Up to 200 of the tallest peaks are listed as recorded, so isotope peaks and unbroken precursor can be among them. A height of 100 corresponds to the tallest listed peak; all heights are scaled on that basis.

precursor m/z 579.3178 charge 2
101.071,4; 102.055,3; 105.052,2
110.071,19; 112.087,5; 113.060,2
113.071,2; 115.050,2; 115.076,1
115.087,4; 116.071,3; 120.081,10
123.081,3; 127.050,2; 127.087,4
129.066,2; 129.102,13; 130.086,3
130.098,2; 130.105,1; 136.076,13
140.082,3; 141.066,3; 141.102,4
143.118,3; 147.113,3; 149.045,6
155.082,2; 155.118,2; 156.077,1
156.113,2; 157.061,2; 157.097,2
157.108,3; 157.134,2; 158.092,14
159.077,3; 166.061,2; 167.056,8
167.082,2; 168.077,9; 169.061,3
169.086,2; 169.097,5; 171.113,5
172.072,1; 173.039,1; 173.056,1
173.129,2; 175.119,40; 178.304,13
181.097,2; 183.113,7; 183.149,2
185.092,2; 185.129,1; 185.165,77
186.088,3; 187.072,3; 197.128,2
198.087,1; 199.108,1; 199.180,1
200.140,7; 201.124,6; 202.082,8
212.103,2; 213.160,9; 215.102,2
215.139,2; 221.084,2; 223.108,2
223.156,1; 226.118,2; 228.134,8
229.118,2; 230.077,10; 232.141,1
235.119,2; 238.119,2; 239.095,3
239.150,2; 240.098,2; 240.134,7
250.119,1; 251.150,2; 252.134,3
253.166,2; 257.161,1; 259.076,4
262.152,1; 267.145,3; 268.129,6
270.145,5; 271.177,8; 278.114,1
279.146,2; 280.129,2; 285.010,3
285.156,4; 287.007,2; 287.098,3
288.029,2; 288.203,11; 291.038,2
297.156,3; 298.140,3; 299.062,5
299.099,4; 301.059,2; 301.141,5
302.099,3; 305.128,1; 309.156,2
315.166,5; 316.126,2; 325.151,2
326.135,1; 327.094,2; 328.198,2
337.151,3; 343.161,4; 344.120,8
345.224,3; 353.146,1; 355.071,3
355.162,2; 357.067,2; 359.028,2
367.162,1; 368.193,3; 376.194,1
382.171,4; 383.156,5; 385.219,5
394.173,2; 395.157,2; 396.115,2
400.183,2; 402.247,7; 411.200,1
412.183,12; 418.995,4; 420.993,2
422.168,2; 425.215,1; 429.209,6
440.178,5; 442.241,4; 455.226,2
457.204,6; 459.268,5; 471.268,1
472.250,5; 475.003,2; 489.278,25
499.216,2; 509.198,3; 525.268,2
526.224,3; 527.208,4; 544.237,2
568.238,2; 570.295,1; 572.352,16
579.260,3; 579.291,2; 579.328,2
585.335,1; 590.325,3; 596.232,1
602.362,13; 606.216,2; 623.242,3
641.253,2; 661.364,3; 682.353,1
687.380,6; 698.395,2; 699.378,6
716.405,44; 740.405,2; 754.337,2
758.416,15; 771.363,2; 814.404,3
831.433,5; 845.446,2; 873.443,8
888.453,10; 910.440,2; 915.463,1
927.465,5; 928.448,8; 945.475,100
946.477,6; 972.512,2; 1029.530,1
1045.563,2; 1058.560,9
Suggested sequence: VIGGDNLSNLR
Confidence: confident
PTMs: none | Calculated monoisotopic mass: 1156.6200 Da | Backbone bonds with an ion: 10 of 10 | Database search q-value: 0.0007 | Observed mass: 1156.621 Da
Interpreted peaks:
112.087,Imm-R-NH3
115.050,internal GG
143.118,internal IG-CO
157.108,y1-H2O
158.092,y1-NH3
171.113,internal IG
173.056,internal GD
173.129,internal LS-CO
175.119,y1
183.113,internal LS-H2O
185.165,a2
200.140,internal NL-CO
201.124,internal LS
202.082,internal SN
213.160,b2
228.134,internal NL
230.077,internal DN
271.177,y2-NH3
287.098,internal GDN
288.203,y2
297.156,internal NLS-H2O
315.166,internal NLS
343.161,internal DNL
344.120,internal GGDN
385.219,y3-NH3
400.183,internal GDNL
402.247,y3
429.209,internal NLSN
471.268,y4-H2O
472.250,y4-NH3
489.278,y4
585.335,y5-NH3
602.362,y5
698.395,y6-H2O
699.378,y6-NH3
716.405,y6
814.404,y7-NH3
831.433,y7
888.453,y8
927.465,y9-H2O
928.448,y9-NH3
945.475,y9
946.477,y9 13C
1058.560,y10

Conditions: The sample was taken from Scylla paramamosain. Enzymatic digestion was performed using trypsin. Run on Orbitrap Fusion Lumos, fragmented with HCD.